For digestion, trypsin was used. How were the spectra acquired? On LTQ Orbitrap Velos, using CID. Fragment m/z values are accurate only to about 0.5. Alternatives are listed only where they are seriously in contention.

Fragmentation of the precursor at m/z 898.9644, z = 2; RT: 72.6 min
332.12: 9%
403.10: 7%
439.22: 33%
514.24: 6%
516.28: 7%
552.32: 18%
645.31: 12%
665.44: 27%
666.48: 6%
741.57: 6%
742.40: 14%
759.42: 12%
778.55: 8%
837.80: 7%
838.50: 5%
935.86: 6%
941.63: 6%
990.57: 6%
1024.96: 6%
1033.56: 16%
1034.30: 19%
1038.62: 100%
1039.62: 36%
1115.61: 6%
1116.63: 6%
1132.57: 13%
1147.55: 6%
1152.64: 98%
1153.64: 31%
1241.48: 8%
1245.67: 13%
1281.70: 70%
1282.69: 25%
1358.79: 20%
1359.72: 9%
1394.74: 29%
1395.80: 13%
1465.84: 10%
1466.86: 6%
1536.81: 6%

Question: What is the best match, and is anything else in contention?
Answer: MEAALENPYILIYEK, 0.99

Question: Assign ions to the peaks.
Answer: y(3) = 439.22; y(4) = 552.32; y(5) = 665.44; y(6) = 778.55; y(7) = 941.63; y(8) = 1038.62; y(9) = 1152.64; y(10) = 1281.70; y(11) = 1394.74; y(12) = 1465.84; y(13) = 1536.81; b(3) = 332.12; b(4) = 403.10; b(5) = 516.28; b(6) = 645.31; b(7) = 759.42; b(10) = 1132.57; b(11) = 1245.67; b(12) = 1358.79; b(7)-NH3 = 742.40; b(8)-H2O = 838.50; b(10)-NH3 = 1115.61; y(5) 13C = 666.48; y(8) 13C = 1039.62; y(9) 13C = 1153.64; y(10) 13C = 1282.69; b(12) 13C = 1359.72; y(11) 13C = 1395.80; y(12) 13C = 1466.86

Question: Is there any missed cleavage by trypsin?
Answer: The peptide contains none.

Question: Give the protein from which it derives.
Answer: Chaperonin GroEL (groEL, A0A7W8E5M3, Granulicella aggregans), residues 220 to 234.

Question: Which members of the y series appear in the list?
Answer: y3, y4, y5, y6, y7, y8, y9, y10, y11, y12 and y13.

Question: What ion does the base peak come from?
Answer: Assignment for m/z 1038.62: y(8), i.e. the last 8 residues (PYILIYEK), charge 1+.